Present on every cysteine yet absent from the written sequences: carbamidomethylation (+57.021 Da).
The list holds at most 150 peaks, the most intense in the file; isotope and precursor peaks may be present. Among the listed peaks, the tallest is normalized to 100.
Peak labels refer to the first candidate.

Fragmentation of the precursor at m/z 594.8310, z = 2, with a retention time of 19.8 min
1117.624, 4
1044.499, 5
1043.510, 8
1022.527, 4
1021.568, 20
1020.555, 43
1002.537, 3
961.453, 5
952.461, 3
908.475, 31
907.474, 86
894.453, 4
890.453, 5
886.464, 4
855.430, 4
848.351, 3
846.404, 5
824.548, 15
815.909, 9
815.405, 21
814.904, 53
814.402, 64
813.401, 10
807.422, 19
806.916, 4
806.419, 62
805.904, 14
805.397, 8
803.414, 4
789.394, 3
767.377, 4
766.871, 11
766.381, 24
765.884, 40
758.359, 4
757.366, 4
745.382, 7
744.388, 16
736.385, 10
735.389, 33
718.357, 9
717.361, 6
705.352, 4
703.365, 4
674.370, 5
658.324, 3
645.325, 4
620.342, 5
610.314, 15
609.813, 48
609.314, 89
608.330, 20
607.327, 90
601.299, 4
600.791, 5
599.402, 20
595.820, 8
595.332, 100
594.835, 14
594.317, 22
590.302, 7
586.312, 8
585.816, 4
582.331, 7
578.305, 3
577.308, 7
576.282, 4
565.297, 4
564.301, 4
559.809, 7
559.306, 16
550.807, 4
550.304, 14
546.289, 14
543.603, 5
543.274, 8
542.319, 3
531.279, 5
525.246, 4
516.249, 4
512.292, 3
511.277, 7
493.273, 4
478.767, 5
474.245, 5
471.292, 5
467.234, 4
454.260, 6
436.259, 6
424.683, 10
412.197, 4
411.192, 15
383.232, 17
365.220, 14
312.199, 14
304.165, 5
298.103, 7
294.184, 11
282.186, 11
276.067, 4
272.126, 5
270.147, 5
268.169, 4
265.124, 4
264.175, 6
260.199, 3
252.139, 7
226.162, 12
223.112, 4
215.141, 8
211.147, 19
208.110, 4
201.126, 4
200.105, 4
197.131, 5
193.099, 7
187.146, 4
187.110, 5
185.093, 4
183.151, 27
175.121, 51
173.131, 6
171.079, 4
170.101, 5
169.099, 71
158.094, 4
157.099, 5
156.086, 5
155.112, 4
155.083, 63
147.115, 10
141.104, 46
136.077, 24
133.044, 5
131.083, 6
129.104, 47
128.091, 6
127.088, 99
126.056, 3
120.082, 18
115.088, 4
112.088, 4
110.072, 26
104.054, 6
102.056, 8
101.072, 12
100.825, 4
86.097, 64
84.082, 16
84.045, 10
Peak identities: 175.121 [y1], 607.327 [y5], 304.165 [y5++], 735.389 [y6], 806.419 [y7], 907.474 [y8], 1020.555 [y9], 1117.624 [y10], 559.306 [y10++], 169.099 [b2], 282.186 [b3], 383.232 [b4], 454.260 [b5], 582.331 [b6], 158.094 [y1-NH3], 590.302 [y5-NH3], 717.361 [y6-H2O], 718.357 [y6-NH3], 789.394 [y7-NH3], 890.453 [y8-NH3], 1002.537 [y9-H2O], 550.304 [y10-H2O++], 264.175 [b3-H2O], 365.220 [b4-H2O], 436.259 [b5-H2O], 565.297 [b6-NH3], 141.104 [a2], 585.816 [prec-H2O++], 586.312 [prec-NH3++], 183.151 [PL-CO internal], 187.146 [LT-CO internal], 197.131 [LT-H2O internal], 200.105 [AQ internal], 211.147 [PL internal], 215.141 [LT internal], 252.139 [PAT-H2O internal], 270.147 [PAT internal], 84.045 [imm(Q-NH3)], 86.097 [imm(L/I)], 101.072 [imm(Q)], 112.088 [imm(R-NH3)], 136.077 [imm(Y)], 170.101 [b2 iso1], 550.807 [y10-H2O++ iso1], 559.809 [y10++ iso1], 608.330 [y5 iso1], 807.422 [y7 iso1], 908.475 [y8 iso1]
Hits:
  APLTAQPATYR (0.99)
Modified residues: none
Molecular formula: C53H85N15O16
Mass error: +14.8 ppm
Share of listed intensity explained: 42%
Bond coverage: 7 of 10
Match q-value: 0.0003
Protein match: RNA-binding protein 14 (RBM14, Q96PK6)
Termini: one end was not made by the enzyme
Stretches of unproven order: P7-Y10

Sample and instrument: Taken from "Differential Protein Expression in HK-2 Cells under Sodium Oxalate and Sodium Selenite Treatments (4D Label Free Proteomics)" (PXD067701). Sample: Homo sapiens. Recorded for this sample: strain: HK-2; material: cells. The protein sample was treated with trypsin for digestion. Note that the data were acquired on Q Exactive with HCD fragmentation.